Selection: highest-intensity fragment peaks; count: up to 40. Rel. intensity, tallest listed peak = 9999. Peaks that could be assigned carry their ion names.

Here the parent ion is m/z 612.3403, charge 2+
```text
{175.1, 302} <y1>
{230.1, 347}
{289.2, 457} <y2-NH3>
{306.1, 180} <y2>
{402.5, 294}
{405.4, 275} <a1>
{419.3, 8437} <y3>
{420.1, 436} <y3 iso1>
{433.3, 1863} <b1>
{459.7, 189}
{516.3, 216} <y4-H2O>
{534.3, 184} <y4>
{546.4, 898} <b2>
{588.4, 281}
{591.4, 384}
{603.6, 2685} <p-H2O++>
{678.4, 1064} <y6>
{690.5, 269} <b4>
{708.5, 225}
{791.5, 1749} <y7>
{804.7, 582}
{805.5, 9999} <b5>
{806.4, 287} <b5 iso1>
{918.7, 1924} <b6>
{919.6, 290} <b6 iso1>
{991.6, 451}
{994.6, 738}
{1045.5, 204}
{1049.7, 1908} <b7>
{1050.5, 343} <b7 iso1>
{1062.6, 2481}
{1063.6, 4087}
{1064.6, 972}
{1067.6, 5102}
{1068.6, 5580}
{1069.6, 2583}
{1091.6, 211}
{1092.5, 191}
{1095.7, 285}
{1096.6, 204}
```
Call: [TMTpro]-QLGSDIMR
Certainty: firm
Mods: a TMTpro tag on the N-terminus
Molecular formula: C45[13C]7H91N13[15N]2O16S
Precursor mass error: -0.3 ppm
Matched intensity: 57%
Backbone bonds with an ion: 6 of 7

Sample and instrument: Sample origin: Streptomyces venezuelae. Recorded for this sample: strain: NRRL B-65442; material: mycelium from agar colonies; time: 5 days; mixed channels: wild type and mtrA deletion, each on MYM agar and R2YE agar; genome: NZ_CP018074.1. The sample was digested using trypsin. Which instrument and fragmentation? Orbitrap Eclipse and CID. Fragment tolerance: 0.5 m/z.